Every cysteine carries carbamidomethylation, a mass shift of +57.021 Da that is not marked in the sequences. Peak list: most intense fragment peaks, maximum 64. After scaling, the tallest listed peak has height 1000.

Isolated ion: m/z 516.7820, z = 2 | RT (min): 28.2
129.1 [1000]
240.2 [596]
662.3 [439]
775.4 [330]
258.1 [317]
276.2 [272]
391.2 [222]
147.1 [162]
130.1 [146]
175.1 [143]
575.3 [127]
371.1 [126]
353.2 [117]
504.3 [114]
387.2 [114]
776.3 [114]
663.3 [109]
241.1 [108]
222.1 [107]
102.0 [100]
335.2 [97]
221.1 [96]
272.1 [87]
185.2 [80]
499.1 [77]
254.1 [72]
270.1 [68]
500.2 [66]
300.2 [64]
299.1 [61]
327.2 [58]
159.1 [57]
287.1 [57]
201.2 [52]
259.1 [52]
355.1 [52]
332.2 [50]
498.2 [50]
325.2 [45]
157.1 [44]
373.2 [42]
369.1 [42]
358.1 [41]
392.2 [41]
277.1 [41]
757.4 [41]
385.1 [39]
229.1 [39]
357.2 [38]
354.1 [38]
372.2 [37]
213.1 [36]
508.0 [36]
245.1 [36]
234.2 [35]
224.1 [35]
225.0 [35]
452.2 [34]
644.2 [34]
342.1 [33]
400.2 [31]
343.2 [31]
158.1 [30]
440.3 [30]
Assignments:
147.1 → y1
276.2 → y2
391.2 → y3
504.3 → y4
575.3 → y5
662.3 → y6
775.4 → y7
452.2 → y8++
258.1 → b2
371.1 → b3
129.1 → y1-H2O
373.2 → y3-H2O
240.2 → b2-H2O
353.2 → b3-H2O
440.3 → b4-H2O
102.0 → a1
372.2 → b3 13C
392.2 → y3 13C
663.3 → y6 13C
776.3 → y7 13C
Sequence: EKISALDEK (0.99)
Elemental formula: C44H77N11O17
Calculated monoisotopic mass: 1031.5499 Da
Precursor error: -0.4 ppm
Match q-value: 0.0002
Protein's organism: Escherichia coli
Order not fixed by the main ion series: none

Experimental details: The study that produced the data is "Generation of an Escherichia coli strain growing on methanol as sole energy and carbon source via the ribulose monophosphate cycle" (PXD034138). Sample organism: Escherichia coli. Conditions of this sample: material: cells. Digestion: trypsin. Instrument used: Orbitrap Fusion Lumos. Fragment m/z values are accurate only to about 0.5.